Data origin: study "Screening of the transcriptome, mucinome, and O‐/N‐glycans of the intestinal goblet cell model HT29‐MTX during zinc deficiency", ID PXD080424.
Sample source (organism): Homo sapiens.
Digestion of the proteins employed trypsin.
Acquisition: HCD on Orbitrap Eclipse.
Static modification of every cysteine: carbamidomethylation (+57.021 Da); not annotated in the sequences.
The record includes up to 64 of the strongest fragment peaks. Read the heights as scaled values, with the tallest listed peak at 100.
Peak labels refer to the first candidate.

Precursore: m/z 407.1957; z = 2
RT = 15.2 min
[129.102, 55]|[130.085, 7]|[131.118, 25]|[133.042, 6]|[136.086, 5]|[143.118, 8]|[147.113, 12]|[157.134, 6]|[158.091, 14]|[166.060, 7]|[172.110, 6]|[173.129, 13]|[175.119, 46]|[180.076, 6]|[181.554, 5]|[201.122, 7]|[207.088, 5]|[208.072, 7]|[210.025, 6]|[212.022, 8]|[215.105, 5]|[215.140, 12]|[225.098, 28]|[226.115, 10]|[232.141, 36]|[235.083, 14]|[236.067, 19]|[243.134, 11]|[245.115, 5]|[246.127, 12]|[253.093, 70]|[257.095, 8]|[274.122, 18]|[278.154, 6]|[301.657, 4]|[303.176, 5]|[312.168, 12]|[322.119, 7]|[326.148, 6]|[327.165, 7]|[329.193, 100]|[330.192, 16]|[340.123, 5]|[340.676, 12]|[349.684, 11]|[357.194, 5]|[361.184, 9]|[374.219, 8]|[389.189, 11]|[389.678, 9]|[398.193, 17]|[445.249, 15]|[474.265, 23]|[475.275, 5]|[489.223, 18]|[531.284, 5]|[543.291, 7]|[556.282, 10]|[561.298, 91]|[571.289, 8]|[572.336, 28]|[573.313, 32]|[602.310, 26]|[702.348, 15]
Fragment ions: 175.119 [y1] | 232.141 [y2] | 361.184 [y3] | 474.265 [y4] | 561.298 [y5] | 349.684 [y6++] | 253.093 [b2] | 340.123 [b3] | 158.091 [y1-NH3] | 543.291 [y5-H2O] | 340.676 [y6-H2O++] | 235.083 [b2-H2O] | 322.119 [b3-H2O] | 225.098 [a2] | 398.193 [p-H2O++]
Possible peptides:
1. DHSLEGR (prob. 0.99)
Modifications: none; Matched intensity: 38%; Backbone bonds with an ion: 6 of 6; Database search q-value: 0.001; Source protein: Glutaminyl-peptide cyclotransferase (QPCT, Q16769); Organism: Homo sapiens; Residues the ladder does not order: none